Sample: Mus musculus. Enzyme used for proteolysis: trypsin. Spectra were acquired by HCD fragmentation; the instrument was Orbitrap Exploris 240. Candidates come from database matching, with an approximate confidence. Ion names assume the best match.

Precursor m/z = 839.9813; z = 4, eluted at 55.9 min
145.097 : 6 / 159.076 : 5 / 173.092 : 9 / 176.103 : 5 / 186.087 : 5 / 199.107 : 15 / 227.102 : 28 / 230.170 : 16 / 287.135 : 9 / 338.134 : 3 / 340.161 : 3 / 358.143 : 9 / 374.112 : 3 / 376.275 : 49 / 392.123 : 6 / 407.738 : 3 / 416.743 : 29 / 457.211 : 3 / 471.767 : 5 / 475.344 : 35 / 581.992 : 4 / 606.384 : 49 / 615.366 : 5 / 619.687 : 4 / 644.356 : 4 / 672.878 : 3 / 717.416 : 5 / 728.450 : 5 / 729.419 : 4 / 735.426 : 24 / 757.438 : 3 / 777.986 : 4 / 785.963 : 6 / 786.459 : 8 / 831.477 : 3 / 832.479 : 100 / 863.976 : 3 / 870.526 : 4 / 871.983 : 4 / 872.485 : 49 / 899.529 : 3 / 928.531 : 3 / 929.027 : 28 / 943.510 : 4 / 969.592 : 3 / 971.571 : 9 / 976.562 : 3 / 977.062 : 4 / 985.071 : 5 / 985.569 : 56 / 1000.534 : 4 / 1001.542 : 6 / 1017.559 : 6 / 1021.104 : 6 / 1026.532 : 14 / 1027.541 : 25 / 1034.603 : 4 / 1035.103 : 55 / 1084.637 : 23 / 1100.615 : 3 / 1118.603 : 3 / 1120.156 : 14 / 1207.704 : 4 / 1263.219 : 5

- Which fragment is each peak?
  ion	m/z
a_2	145.097
int TG	159.076
b_2	173.092
int AN	186.087
int PE-CO	199.107
int PE	227.102
intact tag	230.170
b_3	287.135
int PEM	358.143
y_1	376.275
y_5-H2O++	407.738
y_5++	416.743
int PEMV	457.211
y_6-H2O++	471.767
y_2	475.344
b_12+++	581.992
y_3	606.384
b_13+++	619.687
int NK(+229.16)GD	644.356
y_4-H2O	717.416
y_4	735.426
b_10++	786.459
y_5	832.479
b_12-NH3++	863.976
b_12++	872.485
b_13++	929.027
y_6-NH3	943.510
b_14-H2O++	976.562
b_14-NH3++	977.062
b_14++	985.569
y_7-NH3	1000.534
b_7	1001.542
y_7	1017.559
b_15++	1035.103
b_16++	1084.637
b_8	1100.615
y_8	1118.603
b_17++	1120.156
b_20++	1263.219

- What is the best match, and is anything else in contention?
  TANLDK(+229.16)EVNK(+229.16)GDILVVATGQPEMVK(+229.16)
Assignment confidence: firm

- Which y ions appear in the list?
  y1, y2, y3, y4, y5, y7 and y8.